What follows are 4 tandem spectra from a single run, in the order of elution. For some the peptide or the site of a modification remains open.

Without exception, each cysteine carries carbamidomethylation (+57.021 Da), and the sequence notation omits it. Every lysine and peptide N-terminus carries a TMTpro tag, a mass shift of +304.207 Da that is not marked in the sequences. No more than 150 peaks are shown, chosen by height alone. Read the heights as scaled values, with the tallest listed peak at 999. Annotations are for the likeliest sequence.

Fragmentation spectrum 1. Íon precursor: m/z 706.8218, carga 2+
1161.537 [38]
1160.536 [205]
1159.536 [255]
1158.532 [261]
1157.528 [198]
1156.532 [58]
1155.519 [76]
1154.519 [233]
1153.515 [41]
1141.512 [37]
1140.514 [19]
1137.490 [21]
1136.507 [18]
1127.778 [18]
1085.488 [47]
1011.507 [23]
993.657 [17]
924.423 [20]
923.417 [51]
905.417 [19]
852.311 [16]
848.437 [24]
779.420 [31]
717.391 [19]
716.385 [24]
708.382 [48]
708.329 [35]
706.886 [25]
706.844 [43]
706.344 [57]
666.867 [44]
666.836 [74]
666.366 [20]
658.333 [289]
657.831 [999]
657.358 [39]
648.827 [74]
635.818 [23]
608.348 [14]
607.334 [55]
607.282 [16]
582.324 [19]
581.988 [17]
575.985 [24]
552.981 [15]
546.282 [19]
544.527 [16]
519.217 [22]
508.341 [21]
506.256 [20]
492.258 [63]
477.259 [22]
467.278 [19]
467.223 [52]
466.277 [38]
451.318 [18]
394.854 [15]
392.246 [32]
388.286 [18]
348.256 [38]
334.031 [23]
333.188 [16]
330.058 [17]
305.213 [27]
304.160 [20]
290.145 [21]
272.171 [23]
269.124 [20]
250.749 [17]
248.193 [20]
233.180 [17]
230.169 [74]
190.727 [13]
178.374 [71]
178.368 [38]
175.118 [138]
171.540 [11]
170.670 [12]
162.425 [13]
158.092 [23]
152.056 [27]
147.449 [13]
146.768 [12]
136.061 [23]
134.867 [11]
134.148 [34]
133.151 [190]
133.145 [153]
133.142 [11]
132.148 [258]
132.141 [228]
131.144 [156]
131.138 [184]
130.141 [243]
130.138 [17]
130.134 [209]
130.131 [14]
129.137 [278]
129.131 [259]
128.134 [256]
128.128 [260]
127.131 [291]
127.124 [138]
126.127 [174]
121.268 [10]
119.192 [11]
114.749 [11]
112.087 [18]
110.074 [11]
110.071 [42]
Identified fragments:
657.831 parent-H3PO4++
127.131 tag reporter
658.333 parent-H3PO4++ 13C
129.137 tag reporter
128.128 tag reporter
129.131 tag reporter
132.148 tag reporter
128.134 tag reporter
130.141 tag reporter
132.141 tag reporter
130.134 tag reporter
133.151 tag reporter
131.138 tag reporter
126.127 tag reporter
131.144 tag reporter
133.145 tag reporter
127.124 tag reporter
175.118 y1
607.334 b3
467.223 y3
923.417 y8-H3PO4
134.148 tag reporter
392.246 b1
779.420 b5
305.213 whole tag
848.437 b6-H3PO4
158.092 y1-NH3
1011.507 b7-H3PO4
304.160 y2
924.423 y8-H3PO4 13C
112.087 immonium R-NH3
130.138 tag reporter
607.282 y5-H3PO4
130.131 tag reporter
133.142 tag reporter
Ranked matches:
#1 SSQTAS(ph)YER (prob. 98%)

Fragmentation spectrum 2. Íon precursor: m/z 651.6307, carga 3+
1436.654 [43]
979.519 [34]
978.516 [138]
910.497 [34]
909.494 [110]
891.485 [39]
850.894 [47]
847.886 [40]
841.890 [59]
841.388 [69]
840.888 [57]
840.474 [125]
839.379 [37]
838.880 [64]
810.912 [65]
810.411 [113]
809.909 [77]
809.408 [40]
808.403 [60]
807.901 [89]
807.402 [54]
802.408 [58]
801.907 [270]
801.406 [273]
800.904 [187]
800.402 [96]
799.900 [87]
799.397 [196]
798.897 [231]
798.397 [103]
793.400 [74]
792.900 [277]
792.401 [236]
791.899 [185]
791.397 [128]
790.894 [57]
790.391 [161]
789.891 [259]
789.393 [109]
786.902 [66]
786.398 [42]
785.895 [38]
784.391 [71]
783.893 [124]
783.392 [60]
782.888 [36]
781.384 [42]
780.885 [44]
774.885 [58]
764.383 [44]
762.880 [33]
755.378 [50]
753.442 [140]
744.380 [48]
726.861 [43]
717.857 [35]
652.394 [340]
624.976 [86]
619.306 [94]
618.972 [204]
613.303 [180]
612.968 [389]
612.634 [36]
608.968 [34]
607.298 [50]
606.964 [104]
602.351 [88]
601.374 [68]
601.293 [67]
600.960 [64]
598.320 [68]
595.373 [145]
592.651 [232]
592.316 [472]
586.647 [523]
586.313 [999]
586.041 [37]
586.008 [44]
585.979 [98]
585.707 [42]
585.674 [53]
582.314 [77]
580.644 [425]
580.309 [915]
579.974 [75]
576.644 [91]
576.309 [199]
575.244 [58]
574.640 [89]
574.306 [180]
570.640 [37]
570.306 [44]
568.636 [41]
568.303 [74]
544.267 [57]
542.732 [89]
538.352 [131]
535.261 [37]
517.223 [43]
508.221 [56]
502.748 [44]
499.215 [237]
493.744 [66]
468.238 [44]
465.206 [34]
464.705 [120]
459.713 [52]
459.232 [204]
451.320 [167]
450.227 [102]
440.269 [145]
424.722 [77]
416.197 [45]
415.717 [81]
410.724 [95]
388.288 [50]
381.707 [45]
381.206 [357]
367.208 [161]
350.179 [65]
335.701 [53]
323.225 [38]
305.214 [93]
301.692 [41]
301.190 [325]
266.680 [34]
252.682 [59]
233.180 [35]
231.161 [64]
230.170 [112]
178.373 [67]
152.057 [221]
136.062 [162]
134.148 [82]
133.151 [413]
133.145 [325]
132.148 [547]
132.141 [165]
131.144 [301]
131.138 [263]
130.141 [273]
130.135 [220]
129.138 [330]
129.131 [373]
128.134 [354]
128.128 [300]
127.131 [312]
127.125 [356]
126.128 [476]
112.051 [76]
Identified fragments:
132.148 tag reporter
126.128 tag reporter
133.151 tag reporter
129.131 tag reporter
381.206 b4-H3PO4++
127.125 tag reporter
128.134 tag reporter
129.138 tag reporter
301.190 b3-H3PO4++
133.145 tag reporter
127.131 tag reporter
131.144 tag reporter
128.128 tag reporter
130.141 tag reporter
131.138 tag reporter
130.135 tag reporter
618.972 parent-H3PO4+++
451.320 y1
132.141 tag reporter
595.373 y3
753.442 y5
538.352 y2
840.474 y6
464.705 b5-H2O++
909.494 y7-H3PO4
619.306 parent-H3PO4+++ 13C
305.214 whole tag
134.148 tag reporter
424.722 b5-H3PO4++
601.374 b3-H3PO4
350.179 b3++
231.161 b1++
508.221 b6-H3PO4++
381.707 b4-H3PO4++ 13C
301.692 b3-H3PO4++ 13C
266.680 b2++
910.497 y7-H3PO4 13C
465.206 b5-H2O++ 13C
Ranked matches:
#1 RAS(ph)CSS(ph)STGGSK (prob. 50%)
#2 RAS(ph)CS(ph)SSTGGSK (prob. 30%)
#3 RAS(ph)CSSS(ph)TGGSK (prob. 15%)
Localization is not certain.

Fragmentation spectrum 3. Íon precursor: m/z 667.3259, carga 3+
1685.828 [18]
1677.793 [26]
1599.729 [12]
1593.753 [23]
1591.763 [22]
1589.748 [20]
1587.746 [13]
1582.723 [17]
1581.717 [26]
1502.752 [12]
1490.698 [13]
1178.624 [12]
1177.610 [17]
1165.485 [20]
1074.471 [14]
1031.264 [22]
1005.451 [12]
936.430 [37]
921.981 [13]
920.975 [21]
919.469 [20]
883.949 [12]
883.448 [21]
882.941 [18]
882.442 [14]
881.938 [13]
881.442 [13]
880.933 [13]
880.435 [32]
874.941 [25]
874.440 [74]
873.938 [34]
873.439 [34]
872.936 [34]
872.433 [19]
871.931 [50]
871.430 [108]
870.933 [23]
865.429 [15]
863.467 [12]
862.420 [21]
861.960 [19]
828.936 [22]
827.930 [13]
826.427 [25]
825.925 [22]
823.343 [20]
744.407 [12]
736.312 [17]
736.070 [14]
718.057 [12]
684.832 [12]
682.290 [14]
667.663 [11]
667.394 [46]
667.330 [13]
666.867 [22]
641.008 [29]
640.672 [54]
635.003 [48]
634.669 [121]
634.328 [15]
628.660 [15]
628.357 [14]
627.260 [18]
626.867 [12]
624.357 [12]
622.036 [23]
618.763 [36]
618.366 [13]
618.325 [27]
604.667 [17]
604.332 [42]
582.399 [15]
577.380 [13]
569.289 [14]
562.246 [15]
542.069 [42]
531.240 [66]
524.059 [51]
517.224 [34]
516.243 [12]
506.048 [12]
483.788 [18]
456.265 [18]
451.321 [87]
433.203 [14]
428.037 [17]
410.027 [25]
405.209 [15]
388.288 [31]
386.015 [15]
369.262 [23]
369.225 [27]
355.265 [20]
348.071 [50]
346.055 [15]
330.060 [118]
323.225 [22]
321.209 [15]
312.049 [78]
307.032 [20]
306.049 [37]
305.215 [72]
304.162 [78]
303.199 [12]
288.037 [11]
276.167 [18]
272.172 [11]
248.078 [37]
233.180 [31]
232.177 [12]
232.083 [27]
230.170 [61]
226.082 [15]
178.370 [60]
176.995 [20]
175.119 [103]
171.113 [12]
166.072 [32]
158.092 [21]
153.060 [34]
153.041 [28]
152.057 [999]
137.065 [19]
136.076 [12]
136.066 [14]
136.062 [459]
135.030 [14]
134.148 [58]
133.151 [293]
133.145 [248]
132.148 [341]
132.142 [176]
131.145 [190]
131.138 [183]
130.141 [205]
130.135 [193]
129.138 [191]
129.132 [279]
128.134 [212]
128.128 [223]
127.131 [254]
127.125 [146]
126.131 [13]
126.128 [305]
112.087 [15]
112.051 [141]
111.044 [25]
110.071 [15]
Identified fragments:
132.148 tag reporter
126.128 tag reporter
133.151 tag reporter
129.132 tag reporter
127.131 tag reporter
133.145 tag reporter
128.128 tag reporter
128.134 tag reporter
130.141 tag reporter
130.135 tag reporter
129.138 tag reporter
131.145 tag reporter
131.138 tag reporter
132.142 tag reporter
127.125 tag reporter
634.669 parent-H3PO4+++
175.119 y1
304.162 y2
305.215 whole tag
134.148 tag reporter
635.003 parent-H3PO4+++ 13C
936.430 y8
369.262 b1++
158.092 y1-NH3
1165.485 y10-H3PO4
823.343 y7
483.788 b3-H3PO4++
736.312 y6
112.087 immonium R-NH3
562.246 y4
433.203 y3
667.330 parent+++
126.131 tag reporter
1005.451 y9-H3PO4
667.663 parent+++ 13C
Ranked matches:
#1 KCS(ph)LSSSEEER (prob. 90%)

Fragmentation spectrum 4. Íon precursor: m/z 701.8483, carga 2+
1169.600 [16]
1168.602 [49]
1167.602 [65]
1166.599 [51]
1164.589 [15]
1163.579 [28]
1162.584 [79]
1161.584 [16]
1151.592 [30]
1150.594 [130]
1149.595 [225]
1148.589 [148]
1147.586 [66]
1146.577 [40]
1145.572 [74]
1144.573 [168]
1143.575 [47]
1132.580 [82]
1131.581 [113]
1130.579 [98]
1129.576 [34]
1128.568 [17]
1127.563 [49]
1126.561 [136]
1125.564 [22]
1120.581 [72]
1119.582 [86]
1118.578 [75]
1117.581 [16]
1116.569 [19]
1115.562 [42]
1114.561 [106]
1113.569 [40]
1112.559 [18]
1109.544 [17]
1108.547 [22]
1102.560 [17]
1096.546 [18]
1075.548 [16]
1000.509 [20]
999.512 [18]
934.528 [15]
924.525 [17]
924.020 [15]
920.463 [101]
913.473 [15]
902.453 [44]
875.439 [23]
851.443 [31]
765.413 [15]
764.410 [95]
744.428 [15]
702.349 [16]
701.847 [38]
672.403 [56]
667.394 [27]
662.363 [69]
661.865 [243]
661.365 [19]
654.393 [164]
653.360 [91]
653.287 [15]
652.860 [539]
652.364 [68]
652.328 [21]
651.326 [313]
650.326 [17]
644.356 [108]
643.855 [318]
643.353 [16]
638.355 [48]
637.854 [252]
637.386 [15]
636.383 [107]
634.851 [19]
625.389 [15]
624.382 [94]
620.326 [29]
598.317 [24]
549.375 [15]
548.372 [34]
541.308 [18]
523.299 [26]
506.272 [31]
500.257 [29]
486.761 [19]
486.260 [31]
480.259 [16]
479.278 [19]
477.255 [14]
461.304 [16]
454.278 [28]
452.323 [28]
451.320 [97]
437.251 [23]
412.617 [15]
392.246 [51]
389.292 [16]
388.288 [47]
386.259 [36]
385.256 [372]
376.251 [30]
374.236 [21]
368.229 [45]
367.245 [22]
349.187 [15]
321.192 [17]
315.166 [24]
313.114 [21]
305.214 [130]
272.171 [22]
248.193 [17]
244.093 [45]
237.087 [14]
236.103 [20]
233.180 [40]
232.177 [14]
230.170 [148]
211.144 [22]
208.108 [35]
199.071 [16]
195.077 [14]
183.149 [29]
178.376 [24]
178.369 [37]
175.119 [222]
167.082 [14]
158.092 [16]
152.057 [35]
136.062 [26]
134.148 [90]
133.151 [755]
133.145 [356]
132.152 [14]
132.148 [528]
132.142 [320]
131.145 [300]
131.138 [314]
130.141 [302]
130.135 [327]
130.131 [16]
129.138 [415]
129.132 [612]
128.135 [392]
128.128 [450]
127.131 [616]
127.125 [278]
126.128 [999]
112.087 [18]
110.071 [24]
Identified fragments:
126.128 tag reporter
133.151 tag reporter
127.131 tag reporter
129.132 tag reporter
652.860 parent-H3PO4++
132.148 tag reporter
128.128 tag reporter
129.138 tag reporter
128.135 tag reporter
385.256 y3
133.145 tag reporter
130.135 tag reporter
132.142 tag reporter
131.138 tag reporter
651.326 b4
130.141 tag reporter
131.145 tag reporter
127.125 tag reporter
175.119 y1
654.393 y6-H3PO4
305.214 whole tag
920.463 b7-H3PO4
764.410 b5
653.360 parent-H3PO4++ 13C
134.148 tag reporter
392.246 b1
368.229 y3-NH3
701.847 parent++
386.259 y3 13C
851.443 b6
454.278 y4-H3PO4
367.245 y3-H2O
652.328 b4 13C
479.278 b2
541.308 y5-H3PO4
112.087 immonium R-NH3
702.349 parent++ 13C
130.131 tag reporter
158.092 y1-NH3
913.473 y9-H3PO4
765.413 b5 13C
132.152 tag reporter
Ranked matches:
#1 SSGDLSS(ph)PIR (prob. 99%)

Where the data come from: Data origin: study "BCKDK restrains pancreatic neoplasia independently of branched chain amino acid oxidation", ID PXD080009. This sample is of Mus musculus origin. Recorded for this sample: material: pancreas tissue; extract: phosphopeptide enrichment (Fe-NTA). enzyme=trypsin. Precursors were fragmented using HCD; instrument: Orbitrap Fusion Lumos.